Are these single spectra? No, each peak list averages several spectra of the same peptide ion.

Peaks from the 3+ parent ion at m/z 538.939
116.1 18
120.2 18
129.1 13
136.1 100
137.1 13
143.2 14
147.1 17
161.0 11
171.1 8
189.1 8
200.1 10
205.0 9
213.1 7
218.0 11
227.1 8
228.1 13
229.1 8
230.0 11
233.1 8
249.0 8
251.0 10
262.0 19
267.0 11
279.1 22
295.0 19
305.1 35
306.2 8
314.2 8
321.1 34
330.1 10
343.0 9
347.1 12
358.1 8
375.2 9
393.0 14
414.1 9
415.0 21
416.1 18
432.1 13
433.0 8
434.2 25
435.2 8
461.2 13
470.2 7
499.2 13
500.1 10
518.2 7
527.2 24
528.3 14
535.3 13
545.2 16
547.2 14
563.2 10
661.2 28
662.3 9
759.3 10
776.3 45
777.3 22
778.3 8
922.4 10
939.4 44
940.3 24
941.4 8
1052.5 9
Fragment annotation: 120.2 (imm. F), 136.1 (imm. Y), 147.1 (y1), 161.0 (a2), 171.1 (b2-H2O), 189.1 (b2), 218.0 (y2 or a3), 228.1 (b3-H2O), 305.1 (y3), 375.2 (b4-H2O), 393.0 (b4), 434.2 (y4), 435.2 (y4 M+1), 470.2 (y8++), 527.2 (y9++), 545.2 (b6-H2O), 547.2 (y5), 563.2 (b6), 661.2 (y6), 662.3 (y6 M+1), 759.3 (y7-NH3), 776.3 (y7), 777.3 (y7 M+1), 922.4 (y8-NH3), 939.4 (y8), 940.3 (y8 M+1), 1052.5 (y9)
Candidate: STGFGLIYDNLESAK
Certainty: very strong
Mods: none
Calculated monoisotopic mass: 1613.7937 Da
Share of listed intensity explained: 55%
Cleavages seen: 10 of 14
Stretches of unproven order: S1-T2, G3-F4, G5-L6, S13-A14

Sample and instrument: Origin (species): Zea mays. MS2 fragmentation method: HCD. Fragments were measured at unit resolution, so match them within 0.5 m/z.